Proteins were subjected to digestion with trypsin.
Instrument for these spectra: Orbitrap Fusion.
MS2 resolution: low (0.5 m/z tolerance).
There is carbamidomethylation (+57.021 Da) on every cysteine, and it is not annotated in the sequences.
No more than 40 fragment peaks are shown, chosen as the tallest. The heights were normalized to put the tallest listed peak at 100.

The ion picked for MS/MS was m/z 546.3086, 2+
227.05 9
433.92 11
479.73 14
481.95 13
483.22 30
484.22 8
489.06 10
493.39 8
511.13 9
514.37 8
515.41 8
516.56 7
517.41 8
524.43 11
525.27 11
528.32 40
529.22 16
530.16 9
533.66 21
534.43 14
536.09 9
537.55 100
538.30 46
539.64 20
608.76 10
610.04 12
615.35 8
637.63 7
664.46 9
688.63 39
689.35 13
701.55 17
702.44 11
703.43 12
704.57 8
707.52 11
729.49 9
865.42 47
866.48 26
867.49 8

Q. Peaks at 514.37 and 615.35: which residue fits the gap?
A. Peak-to-peak difference 100.98; matches threonine (T), residue mass 101.05.

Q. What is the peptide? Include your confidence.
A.
- ILYSTEPLR	almost certain

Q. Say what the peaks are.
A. b2 = 227.05, y4 = 514.37, p-H2O^2 = 537.55, y5 = 615.35, b6-H2O = 689.35, b6 = 707.52, y7 = 865.42, y7+i = 866.48

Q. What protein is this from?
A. UDP-glucose:glycoprotein glucosyltransferase (KP509_16G050200, A0A8T2SZH7), residues 370 to 378.

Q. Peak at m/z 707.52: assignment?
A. Peak at m/z 707.52, assigned b6: the first 6 residues (ILYSTE), charge 1+.